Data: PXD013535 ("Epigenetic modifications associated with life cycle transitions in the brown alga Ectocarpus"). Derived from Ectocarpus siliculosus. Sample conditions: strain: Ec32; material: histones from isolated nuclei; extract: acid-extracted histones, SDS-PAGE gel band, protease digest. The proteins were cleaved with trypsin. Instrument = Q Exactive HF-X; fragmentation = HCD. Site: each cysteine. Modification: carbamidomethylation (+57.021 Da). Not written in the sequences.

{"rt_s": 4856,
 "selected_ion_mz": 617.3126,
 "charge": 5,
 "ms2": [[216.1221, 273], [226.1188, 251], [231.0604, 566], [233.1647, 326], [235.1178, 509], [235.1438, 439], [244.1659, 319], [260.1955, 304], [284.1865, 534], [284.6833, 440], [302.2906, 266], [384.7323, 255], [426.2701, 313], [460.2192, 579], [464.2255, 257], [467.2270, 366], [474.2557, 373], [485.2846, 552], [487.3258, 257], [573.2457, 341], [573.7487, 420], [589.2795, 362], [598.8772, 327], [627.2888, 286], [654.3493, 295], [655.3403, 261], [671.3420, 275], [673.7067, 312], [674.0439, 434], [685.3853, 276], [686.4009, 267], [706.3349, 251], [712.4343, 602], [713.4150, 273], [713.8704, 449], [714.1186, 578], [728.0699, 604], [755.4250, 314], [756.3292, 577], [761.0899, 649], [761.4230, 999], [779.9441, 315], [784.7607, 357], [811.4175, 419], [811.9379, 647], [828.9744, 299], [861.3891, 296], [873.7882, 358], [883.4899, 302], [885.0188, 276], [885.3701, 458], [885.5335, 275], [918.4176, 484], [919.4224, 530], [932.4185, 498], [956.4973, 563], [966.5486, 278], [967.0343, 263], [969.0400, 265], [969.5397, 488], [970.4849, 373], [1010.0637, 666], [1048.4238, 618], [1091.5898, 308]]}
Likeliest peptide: DDPHACYSTVFDKLKHLVDEPQNLIK [toss-up]
Precursor neutral mass: 3081.527 Da
Assignments:
y2 260.1955
y4 487.3258
y4++ 244.1659
y6 712.4343
y8 956.4973
y16++ 969.0400
b2 231.0604
y17-NH3++ 1010.0637
y16++ isotope 969.5397